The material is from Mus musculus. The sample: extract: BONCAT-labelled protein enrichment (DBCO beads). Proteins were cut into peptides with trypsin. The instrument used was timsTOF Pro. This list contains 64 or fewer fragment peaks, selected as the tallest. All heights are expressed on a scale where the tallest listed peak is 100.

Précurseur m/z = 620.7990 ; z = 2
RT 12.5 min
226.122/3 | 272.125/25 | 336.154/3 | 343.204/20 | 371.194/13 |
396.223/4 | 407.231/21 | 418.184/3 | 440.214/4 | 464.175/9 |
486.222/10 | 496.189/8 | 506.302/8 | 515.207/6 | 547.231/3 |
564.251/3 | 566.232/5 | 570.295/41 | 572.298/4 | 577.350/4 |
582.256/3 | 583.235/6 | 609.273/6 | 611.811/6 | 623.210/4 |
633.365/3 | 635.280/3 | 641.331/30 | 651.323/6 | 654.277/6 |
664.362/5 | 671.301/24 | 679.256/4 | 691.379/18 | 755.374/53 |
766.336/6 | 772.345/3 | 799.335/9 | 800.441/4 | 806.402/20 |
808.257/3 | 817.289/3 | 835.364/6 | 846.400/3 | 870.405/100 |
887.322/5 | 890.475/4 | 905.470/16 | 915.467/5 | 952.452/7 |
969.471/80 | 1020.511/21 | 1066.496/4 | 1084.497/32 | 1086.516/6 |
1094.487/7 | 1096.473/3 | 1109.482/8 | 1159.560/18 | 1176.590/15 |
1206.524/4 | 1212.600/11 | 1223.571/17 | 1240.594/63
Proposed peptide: K[+27.9949]DVDNAYM[+15.9949]IK
Estimated confidence: low, 45%
Next best: [+27.9949]-KDVDNAYM[+15.9949]IK [low, 45%]
From protein: Keratin, type II cytoskeletal 2 epidermal (KRT2, P35908) | Species: Homo sapiens
Marked peaks (best match): 272.125 = b(2), 336.154 = b(6)²⁺, 343.204 = a(3), 371.194 = b(3), 407.231 = y(3), 464.175 = int. DNAY, 486.222 = b(4), 496.189 = int. NAYM[+15.9949], 506.302 = y(4)-CH4SO, 570.295 = y(4), 582.256 = b(5)-H2O, 583.235 = b(5)-NH3, 641.331 = y(5), 654.277 = b(6)-NH3, 671.301 = b(6), 691.379 = y(6)-CH4SO, 755.374 = y(6), 806.402 = y(7)-CH4SO, 870.405 = y(7), 905.470 = y(8)-CH4SO, 952.452 = y(8)-NH3, 969.471 = y(8), 1066.496 = y(9)-H2O, 1084.497 = y(9), 1094.487 = b(9), 1240.594 = precursor